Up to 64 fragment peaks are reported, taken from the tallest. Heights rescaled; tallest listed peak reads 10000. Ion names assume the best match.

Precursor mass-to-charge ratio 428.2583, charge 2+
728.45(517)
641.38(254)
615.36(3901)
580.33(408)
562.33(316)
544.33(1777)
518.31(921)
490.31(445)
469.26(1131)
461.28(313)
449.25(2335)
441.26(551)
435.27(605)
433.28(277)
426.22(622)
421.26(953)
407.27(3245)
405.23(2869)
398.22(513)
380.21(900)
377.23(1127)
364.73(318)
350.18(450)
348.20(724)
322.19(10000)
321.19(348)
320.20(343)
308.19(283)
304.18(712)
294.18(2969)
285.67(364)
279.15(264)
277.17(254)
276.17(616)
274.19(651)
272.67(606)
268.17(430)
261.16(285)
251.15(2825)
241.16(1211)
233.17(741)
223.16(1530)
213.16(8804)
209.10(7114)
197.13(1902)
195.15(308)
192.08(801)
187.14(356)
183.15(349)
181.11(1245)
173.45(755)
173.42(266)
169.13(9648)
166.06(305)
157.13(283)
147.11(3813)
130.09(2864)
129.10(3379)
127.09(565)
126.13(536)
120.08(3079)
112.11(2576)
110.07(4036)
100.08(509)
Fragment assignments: 322.19: int. LAH, 213.16: a2, 110.07: imm(H), 615.36: y5, 147.11: y1, 129.10: y1-H2O, 407.27: y3, 120.08: imm(F), 294.18: y2, 130.09: y1-NH3, 449.25: b4, 544.33: y4, 241.16: b2, 469.26: int. AHLF, 421.26: a4, 276.17: y2-H2O, 272.67: y4^2, 435.27: int. LAHL, 728.45: y6, 398.22: int. HLF, 100.08: a1, 364.73: y6^2, 562.33: b5, 308.19: y5^2
Candidates:
1. [Delta:H(2)C(2)]-TLAHLFK (prob. 85%)
Modified residues: an acetaldehyde adduct on the N-terminus | Monoisotopic mass: 854.5014 Da | Error: +0.7 ppm | Matched intensity: 56% | Source protein: Glyceraldehyde-3-phosphate dehydrogenase (gap, D5RAR0)

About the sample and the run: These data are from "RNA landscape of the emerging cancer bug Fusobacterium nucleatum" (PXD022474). The sample material stems from Fusobacterium nucleatum subsp. nucleatum ATCC 23726. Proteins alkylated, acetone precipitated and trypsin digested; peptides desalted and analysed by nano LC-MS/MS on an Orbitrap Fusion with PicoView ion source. Conditions of this sample: strain: ATCC 23726. Digestion enzyme: trypsin. Which instrument and fragmentation? Orbitrap Fusion and HCD.